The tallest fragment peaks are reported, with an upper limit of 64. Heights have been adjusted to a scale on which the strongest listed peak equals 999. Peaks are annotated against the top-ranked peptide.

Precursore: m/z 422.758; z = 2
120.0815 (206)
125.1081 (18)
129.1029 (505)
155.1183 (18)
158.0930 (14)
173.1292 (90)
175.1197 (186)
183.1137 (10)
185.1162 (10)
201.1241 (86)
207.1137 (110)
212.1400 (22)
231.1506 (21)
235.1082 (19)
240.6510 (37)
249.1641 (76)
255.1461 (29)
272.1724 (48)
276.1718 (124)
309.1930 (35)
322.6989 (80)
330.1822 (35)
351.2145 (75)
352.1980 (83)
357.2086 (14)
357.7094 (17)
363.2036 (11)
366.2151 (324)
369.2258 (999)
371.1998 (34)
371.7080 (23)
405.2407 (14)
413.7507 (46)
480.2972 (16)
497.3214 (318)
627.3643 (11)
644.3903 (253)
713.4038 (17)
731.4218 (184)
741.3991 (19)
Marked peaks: 175.12 is y1; 272.17 is y2; 369.23 is y3; 497.32 is y4; 249.16 is y4++; 644.39 is y5; 322.70 is y5++; 731.42 is y6; 366.22 is y6++; 201.12 is b2; 158.09 is y1-NH3; 255.15 is y2-NH3; 351.21 is y3-H2O; 352.20 is y3-NH3; 480.30 is y4-NH3; 240.65 is y4-NH3++; 627.36 is y5-NH3; 357.21 is y6-H2O++; 183.11 is b2-H2O; 330.18 is b3-H2O; 173.13 is a2; 413.75 is p-H2O++; 207.11 is int SF-CO; 235.11 is int SF; 276.17 is int FK; 363.20 is int SFK; 120.08 is F immonium
Call: LSFKPPR, probability 0.99
Molecular formula: C40H65N11O9
Monoisotopic mass: 843.4967 Da
Intensity explained: 82%
From protein: Mitogen-activated protein kinase 12 (MAPK12, P53778)
Location: 349-355

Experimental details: The sample under study is from Homo sapiens. How were the ions fragmented? By HCD.